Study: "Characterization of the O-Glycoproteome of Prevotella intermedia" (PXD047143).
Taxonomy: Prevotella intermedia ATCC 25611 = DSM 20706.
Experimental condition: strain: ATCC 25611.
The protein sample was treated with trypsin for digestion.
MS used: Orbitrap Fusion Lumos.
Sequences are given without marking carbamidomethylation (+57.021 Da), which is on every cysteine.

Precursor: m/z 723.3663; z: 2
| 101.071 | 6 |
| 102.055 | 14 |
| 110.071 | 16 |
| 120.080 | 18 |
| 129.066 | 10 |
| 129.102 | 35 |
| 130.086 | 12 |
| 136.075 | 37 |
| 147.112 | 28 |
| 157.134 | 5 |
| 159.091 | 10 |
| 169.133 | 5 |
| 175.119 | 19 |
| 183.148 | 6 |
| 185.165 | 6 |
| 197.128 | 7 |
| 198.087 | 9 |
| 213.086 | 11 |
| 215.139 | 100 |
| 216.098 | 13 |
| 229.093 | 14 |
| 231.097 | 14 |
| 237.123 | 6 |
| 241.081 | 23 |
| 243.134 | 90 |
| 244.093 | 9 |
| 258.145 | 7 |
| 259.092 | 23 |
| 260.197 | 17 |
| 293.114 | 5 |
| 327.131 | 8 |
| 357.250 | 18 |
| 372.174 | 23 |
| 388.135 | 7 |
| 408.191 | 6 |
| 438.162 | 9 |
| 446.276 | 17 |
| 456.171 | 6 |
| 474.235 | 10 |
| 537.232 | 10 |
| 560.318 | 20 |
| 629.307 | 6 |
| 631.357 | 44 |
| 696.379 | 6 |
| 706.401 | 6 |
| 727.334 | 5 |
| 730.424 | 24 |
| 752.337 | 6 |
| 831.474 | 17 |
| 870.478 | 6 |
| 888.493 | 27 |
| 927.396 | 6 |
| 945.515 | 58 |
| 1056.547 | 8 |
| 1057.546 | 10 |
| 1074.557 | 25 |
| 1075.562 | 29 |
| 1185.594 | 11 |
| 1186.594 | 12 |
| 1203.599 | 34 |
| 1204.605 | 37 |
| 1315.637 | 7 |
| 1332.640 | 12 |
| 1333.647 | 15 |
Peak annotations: y1 +K 147.112 | y2 +L 260.197 | y3 +W 446.276 | y4 +N 560.318 | y5 +A 631.357 | y6 +V 730.424 | y7 +T 831.474 | y8 +G 888.493 | y9 +G 945.515 | y10 +E 1074.557 | y11 +E 1203.599 | y12 +E 1332.640 | b2 +IE 243.134 | b3 +E 372.174 | y1-H2O 129.102 | y1-NH3 130.086 | y8-H2O 870.478 | y10-H2O 1056.547 | y11-H2O 1185.594 | a2 215.139 | int GGT-H2O 198.087 | int GGT 216.098 | int EE-CO 231.097 | int EE-H2O 241.081 | int EGG 244.093 | int GTV 258.145 | int EE 259.092 | int EEE 388.135 | Imm-E 102.055 | Imm-W 159.091 | y10-H2O+i 1057.546 | y10+i 1075.562 | y11-H2O+i 1186.594 | y11+i 1204.605 | y12+i 1333.647
Ranking:
- IEEEGGTVANWLK, probability 99%
PTMs: none | Formula: C64H100N16O22 | Calculated mass: 1444.7198 Da | Share of listed intensity explained: 75% | Bonds covered: 12 of 12 | Precursor neutral mass: 1444.718 Da | Stretches of unproven order: none